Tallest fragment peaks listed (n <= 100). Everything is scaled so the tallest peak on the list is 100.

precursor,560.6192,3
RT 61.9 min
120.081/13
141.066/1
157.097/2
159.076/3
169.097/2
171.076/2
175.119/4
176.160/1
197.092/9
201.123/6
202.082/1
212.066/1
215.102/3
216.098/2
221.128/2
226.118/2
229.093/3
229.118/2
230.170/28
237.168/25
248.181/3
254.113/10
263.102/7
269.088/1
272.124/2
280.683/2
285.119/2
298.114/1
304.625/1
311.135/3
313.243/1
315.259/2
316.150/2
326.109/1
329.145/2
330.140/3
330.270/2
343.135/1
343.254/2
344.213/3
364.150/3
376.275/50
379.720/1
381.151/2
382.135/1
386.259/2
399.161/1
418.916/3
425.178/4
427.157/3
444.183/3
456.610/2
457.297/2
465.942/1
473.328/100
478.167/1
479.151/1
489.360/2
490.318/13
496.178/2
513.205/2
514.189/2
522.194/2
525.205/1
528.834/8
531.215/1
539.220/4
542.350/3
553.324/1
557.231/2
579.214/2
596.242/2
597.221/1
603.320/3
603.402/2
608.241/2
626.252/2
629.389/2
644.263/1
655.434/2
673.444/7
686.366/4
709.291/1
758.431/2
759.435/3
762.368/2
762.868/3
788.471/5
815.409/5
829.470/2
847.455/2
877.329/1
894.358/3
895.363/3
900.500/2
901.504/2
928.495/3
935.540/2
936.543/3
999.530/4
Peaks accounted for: 120.081 -> F immonium, 141.066 -> internal-TG-H2O, 159.076 -> internal-TG, 197.092 -> b2-H2O, 201.123 -> internal-LS, 202.082 -> internal-NS, 215.102 -> b2, 216.098 -> internal-TGG, 229.093 -> internal-NN, 229.118 -> internal-DL, 230.170 -> tag ion, 237.168 -> y2²⁺, 254.113 -> b3-H2O, 263.102 -> internal-FD, 272.124 -> b3, 280.683 -> y3²⁺, 311.135 -> b4-H2O, 316.150 -> internal-DLS, 329.145 -> b4, 330.140 -> internal-TGGN, 343.135 -> internal-GGNN, 364.150 -> internal-TFD, 376.275 -> y1, 425.178 -> b5-H2O, 473.328 -> y2, 539.220 -> b6-H2O, 542.350 -> y3-H2O, 557.231 -> b6, 626.252 -> b7-H2O, 644.263 -> b7, 655.434 -> y4-H2O, 673.444 -> y4, 788.471 -> y5, 935.540 -> y6
Best candidate: [+42.0106]-ATGGNNSTFDLSPK[+229.1629]
Certainty: 99%
Mods: acetylation on the N-terminus and a TMT 6/10/11-plex tag on K14
Chemical formula: C69[13C]4H115N18[15N]O26
Precursor mass error: -0.4 ppm
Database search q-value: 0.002
Taxon: Drosophila melanogaster
Neutral mass: 1678.836 Da
Stretches of unproven order: A1-T2

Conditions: Source species: Drosophila melanogaster. Experimental condition: run type: fraction series; strain: w1118; material: thorax (skeletal muscle), male; mixed conditions: age 1 week and 8 weeks; fraction: 10. Digested with trypsin. Acquisition details: instrument Orbitrap Fusion, fragmentation HCD.